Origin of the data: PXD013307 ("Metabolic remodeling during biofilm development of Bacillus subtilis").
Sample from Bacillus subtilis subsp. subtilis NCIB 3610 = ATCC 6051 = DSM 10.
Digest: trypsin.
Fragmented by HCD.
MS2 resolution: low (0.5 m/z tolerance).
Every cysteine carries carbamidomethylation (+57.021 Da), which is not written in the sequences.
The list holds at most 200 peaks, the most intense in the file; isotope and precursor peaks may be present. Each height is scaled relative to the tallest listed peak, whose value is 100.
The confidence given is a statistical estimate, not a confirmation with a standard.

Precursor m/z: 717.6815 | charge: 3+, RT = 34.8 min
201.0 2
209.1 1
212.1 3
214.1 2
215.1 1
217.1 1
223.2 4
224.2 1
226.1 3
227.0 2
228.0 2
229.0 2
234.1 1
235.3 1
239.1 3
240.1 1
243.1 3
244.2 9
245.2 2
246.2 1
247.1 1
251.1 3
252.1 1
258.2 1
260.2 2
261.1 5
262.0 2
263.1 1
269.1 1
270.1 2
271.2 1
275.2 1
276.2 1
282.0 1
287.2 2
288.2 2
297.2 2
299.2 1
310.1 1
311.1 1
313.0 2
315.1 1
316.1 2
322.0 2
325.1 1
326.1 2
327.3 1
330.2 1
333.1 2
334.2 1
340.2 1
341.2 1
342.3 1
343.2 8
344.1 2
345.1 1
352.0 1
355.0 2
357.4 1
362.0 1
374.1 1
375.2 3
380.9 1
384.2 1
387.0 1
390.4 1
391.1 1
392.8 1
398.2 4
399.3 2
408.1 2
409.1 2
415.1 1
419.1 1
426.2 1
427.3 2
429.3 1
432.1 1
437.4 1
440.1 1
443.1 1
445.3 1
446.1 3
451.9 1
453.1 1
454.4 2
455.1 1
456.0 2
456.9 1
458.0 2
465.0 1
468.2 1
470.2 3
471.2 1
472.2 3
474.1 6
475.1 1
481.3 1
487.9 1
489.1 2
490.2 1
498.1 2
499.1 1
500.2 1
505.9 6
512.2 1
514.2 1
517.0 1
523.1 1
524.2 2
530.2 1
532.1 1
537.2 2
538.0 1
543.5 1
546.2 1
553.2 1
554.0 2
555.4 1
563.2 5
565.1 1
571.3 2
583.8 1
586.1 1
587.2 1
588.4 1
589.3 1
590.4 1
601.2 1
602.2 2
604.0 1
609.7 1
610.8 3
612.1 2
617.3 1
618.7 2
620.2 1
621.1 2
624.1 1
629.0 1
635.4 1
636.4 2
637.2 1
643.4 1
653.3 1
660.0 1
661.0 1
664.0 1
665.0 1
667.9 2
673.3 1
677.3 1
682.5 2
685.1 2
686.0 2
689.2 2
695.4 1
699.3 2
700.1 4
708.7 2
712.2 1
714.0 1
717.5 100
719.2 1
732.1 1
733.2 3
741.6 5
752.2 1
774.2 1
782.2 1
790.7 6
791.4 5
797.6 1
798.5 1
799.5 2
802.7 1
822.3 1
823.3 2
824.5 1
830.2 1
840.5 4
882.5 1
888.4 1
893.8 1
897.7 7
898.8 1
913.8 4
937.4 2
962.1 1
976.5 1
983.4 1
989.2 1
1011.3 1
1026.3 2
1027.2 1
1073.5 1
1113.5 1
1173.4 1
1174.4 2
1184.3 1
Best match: ASAQNVVQLDDVYEQCRR
Assignment confidence: very high, 99%
Molecular formula: C88H143N29O32S | Monoisotopic mass: 2150.0175 Da | Matched intensity: 9% | Bond coverage: 7 of 17 | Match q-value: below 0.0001 | From protein: Polyketide synthase PksL (pksL, Q05470) | Protein positions: 135-152 | Precursor neutral mass: 2150.023 Da | Order not fixed by the main ion series: A1-Q4, L9-D10, V12-R18
Fragment matches: 505.9: y7(2+) | 563.2: y8(2+) | 741.6: y11(2+) | 790.7: y12(2+) | 840.5: y13(2+) | 897.7: y14(2+) | 472.2: b5 | 798.5: b8 | 212.1: b3-H2O